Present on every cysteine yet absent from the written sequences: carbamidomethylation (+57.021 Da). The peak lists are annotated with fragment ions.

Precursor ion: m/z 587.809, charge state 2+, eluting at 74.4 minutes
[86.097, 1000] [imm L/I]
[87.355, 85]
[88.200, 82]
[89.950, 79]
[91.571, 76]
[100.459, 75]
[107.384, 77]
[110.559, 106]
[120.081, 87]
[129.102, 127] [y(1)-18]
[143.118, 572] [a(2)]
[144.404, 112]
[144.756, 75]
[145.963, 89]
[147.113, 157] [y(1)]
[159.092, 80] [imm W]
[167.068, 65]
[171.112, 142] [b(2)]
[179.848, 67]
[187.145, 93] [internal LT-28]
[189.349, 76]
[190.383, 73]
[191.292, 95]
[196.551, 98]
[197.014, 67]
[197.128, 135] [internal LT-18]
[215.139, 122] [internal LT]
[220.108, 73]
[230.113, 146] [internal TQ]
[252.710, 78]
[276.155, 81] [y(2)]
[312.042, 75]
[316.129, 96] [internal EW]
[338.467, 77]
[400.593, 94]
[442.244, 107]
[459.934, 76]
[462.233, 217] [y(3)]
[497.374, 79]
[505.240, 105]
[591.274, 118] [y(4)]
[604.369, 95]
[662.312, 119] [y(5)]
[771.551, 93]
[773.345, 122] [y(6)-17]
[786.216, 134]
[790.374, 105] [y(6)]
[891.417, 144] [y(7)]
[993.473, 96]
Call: GLLTQAEWEK
Estimated probability: 0.99
Chemical formula: C53H83N13O17; Calculated mass: 1173.6030 Da; Matched intensity: 57%; Backbone bonds with an ion: 8 of 9; Protein match: Fatty acid synthase (FASN, A0A671VFH0); Residues: 1383-1392; Protein's organism: Sparus aurata; Observed mass: 1173.603 Da

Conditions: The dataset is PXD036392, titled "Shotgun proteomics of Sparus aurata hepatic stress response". Taxon: Sparus aurata. Peptides were produced with trypsin as the protease. Acquired on Q Exactive.